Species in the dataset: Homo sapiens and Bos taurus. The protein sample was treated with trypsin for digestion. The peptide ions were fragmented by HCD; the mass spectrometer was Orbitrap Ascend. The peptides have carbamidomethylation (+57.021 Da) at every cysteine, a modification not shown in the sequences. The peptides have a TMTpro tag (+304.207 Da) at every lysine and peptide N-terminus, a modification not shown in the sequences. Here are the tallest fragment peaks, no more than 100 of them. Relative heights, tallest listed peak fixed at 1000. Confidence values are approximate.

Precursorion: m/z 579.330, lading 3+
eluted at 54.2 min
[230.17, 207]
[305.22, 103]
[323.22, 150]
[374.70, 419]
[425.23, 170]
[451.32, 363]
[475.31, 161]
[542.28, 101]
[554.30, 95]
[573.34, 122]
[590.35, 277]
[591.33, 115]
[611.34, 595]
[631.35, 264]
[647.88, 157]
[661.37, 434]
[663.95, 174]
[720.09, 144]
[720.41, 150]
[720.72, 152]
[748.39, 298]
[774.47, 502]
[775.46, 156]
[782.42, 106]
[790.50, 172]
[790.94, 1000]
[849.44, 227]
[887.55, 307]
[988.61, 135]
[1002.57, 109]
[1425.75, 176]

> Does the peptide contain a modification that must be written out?
No, there is none to report.

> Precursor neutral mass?
1734.968 Da; that is (m/z − 1.00728) times 3.

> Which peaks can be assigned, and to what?
451.32: y1, 611.34: y2, 374.70: y3²⁺, 849.44: y4, 425.23: y4²⁺, 631.35: y8²⁺, 475.31: b2, 590.35: b3, 661.37: b4, 774.47: b5, 887.55: b6, 988.61: b7, 573.34: p-H2O³⁺

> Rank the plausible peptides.
AVDALLTHCK, probability 99%